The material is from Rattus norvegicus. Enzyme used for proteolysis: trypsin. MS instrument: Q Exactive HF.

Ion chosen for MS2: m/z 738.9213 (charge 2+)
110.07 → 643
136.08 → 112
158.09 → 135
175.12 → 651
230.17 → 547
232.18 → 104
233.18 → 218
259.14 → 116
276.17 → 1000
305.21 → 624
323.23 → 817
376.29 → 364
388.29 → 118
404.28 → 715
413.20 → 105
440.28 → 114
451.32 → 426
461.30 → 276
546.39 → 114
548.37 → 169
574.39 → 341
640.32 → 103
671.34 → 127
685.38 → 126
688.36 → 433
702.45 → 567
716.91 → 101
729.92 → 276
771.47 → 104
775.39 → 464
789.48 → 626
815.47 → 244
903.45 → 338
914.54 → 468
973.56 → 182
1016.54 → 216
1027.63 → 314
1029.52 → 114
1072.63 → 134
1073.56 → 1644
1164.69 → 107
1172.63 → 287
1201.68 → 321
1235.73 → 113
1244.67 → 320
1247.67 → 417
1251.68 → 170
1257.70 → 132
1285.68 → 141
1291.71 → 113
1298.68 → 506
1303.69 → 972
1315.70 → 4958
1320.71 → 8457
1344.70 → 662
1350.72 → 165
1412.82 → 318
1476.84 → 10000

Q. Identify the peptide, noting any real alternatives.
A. [+304.2071]-VGLQSPSVETR (secure, 99%)

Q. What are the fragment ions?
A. 158.09 is y1-NH3, 175.12 is y1, 259.14 is y2-NH3, 276.17 is y2, 305.21 is cleaved tag, 376.29 is a1, 404.28 is b1, 413.20 is PSVE internal, 461.30 is b2, 546.39 is a3, 574.39 is b3, 671.34 is y6-NH3, 688.36 is y6, 702.45 is b4, 729.92 is prec-H2O 2+, 771.47 is b5-H2O, 775.39 is y7, 789.48 is b5, 903.45 is y8, 973.56 is b7, 1016.54 is y9, 1072.63 is b8, 1073.56 is y10, 1201.68 is b9, 1476.84 is prec

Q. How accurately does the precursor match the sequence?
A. The error is +0.8 ppm, given a calculated m/z of 738.9207.

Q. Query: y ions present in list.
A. y1, y2, y6, y7, y8, y9 and y10.

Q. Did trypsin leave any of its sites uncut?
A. Missed cleavages: none.

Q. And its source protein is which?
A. Cullin-9 (Cul9, A0A0G2K652), residues 2453 to 2463.